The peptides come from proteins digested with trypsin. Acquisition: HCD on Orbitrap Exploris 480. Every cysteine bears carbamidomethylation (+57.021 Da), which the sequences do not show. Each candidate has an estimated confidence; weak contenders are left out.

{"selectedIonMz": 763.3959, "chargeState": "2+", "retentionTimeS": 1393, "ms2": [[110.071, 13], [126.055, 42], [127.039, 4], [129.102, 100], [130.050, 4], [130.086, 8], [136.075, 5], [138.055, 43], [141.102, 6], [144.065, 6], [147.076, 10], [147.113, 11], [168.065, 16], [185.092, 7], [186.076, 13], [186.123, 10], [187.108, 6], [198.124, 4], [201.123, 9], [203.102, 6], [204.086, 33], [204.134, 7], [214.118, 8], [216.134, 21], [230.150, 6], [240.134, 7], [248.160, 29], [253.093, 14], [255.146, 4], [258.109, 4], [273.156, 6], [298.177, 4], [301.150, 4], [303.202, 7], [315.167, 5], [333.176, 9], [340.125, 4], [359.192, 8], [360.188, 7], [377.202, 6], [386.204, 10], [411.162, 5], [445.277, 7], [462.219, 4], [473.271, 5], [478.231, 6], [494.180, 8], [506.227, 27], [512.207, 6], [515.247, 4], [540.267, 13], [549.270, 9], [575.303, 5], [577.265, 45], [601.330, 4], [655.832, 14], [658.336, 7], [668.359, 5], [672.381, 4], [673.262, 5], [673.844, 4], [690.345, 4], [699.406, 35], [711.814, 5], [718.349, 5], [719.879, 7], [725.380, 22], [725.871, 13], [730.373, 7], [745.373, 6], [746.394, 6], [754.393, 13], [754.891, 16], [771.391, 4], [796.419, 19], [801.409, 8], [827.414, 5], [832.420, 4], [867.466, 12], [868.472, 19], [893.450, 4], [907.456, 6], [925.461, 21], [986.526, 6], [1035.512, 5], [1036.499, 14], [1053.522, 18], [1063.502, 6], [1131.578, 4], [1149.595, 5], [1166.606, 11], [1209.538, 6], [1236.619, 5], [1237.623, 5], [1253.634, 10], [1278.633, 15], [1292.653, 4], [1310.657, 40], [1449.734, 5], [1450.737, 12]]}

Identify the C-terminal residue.
Lysine (K)

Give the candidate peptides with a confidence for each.
SKGSLQEAGKYETK
Probability correct: 99%
Alternative assignments: none found

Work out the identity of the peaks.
{"129.102": "y1-H2O", "1310.657": "y12", "248.160": "y2", "725.380": "y6", "216.134": "b2", "925.461": "y8", "796.419": "y7", "1053.522": "y9", "754.891": "parent-H2O++ isotope", "1278.633": "b12", "655.832": "y12++", "1036.499": "y9-NH3", "540.267": "y4", "754.393": "parent-H2O++", "147.113": "y1", "1166.606": "y10", "386.204": "internal GSLQ", "1253.634": "y11", "130.086": "y1-NH3", "801.409": "b8", "359.192": "y3-H2O", "360.188": "b4", "445.277": "a5", "719.879": "y13++", "730.373": "b7", "230.150": "y2-H2O", "377.202": "y3", "907.456": "y8-H2O", "986.526": "b10", "273.156": "b3", "478.231": "internal GKYE", "1237.623": "y11-NH3 isotope", "136.075": "Imm-Y", "1149.595": "b11", "668.359": "y5", "1236.619": "y11-NH3", "473.271": "b5", "575.303": "b11++", "1035.512": "y9-H2O", "690.345": "b13++", "255.146": "b3-H2O", "258.109": "internal EAG", "1292.653": "y12-H2O", "601.330": "b6", "1131.578": "b11-H2O", "198.124": "b2-H2O"}

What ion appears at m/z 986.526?
m/z 986.526 is due to b10, that is, the first 10 residues (SKGSLQEAGK), charge 1+.

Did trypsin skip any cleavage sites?
The sequence shows 2: after K2 and K10.

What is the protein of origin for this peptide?
Monocarboxylate transporter 1 (SLC16A1, Q3MHW6), residues 210 to 223.